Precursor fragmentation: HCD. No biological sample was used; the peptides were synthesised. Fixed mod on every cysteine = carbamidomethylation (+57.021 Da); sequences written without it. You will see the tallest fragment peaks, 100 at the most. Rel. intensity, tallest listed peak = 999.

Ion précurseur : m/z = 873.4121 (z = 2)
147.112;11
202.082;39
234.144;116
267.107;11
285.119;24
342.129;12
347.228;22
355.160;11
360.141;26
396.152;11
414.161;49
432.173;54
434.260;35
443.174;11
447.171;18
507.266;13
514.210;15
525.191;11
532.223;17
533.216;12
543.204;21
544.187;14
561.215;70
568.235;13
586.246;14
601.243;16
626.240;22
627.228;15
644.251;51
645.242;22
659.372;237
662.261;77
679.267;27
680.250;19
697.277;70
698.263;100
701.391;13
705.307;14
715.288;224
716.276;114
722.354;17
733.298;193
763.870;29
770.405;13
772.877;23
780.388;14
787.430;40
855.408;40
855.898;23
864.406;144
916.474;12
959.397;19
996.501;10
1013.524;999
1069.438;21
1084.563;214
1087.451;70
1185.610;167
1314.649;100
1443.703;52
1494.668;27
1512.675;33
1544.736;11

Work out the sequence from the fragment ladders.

The precursor ion at m/z 873.4121 carries charge 2+, so its neutral mass is 1744.810 Da.

With water plus a proton (19.018) as the starting point, the y ladder from the C-terminus reads:
y1 147.112: +128.094 = K
y2 234.144: +87.032 = S
y3 347.228: +113.084 = L/I
y4 434.260: +87.032 = S
y6 659.372: +225.112 = maybe P + Q; order not shown
y7 787.430: +128.058 = Q
y8 916.474: +129.044 = E
y9 1013.524: +97.050 = P
y10 1084.563: +71.039 = A
y11 1185.610: +101.047 = T
y12 1314.649: +129.039 = E
y13 1443.703: +129.054 = E
y14 1544.736: +101.033 = T
Last y ion to whole peptide (MH+): 201.08 = maybe N + S; order not shown

From the N-terminus, the b series, with one proton (1.007) as its origin:
b2 202.082: +201.075 = maybe N + S; order not shown
b4 432.173: +230.091 = maybe E + T, or M + V; order not shown
b5 561.215: +129.042 = E
b6 662.261: +101.046 = T
b7 733.298: +71.037 = A
b9 959.397: +226.099 = maybe E + P; order not shown
b10 1087.451: +128.054 = Q
b? 1512.675: +425.224 = an unassigned stretch
Last b ion to MH+ minus water: 215.13 = maybe K + S; order not shown

Partial sequence: [201.075]TEETAPEQ[225.112]SLSK. L is written for L/I.

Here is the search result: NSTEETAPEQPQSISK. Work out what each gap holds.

The gap of 201.075 is NS, calculated 201.075.
The gap of 225.112 is PQ, calculated 225.111.
The whole peptide comes to 1744.812 Da, against 1744.810 measured.

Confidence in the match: 99%
Peaks accounted for:
147.112 y1
234.144 y2
347.228 y3
434.260 y4
659.372 y6
787.430 y7
916.474 y8
1013.524 y9
507.266 y9 2+
1084.563 y10
1185.610 y11
1314.649 y12
1443.703 y13
722.354 y13 2+
1544.736 y14
772.877 y14 2+
202.082 b2
432.173 b4
561.215 b5
662.261 b6
733.298 b7
959.397 b9
1087.451 b10
1512.675 b14
770.405 y7-NH3
996.501 y9-NH3
763.870 y14-H2O 2+
285.119 b3-H2O
414.161 b4-H2O
543.204 b5-H2O
544.187 b5-NH3
644.251 b6-H2O
715.288 b7-H2O
716.276 b7-NH3
1069.438 b10-H2O
1494.668 b14-H2O
533.216 a5
705.307 a7
864.406 precursor-H2O 2+
342.129 int. TEE-H2O
355.160 int. PEQ
360.141 int. TEE
447.171 int. STEE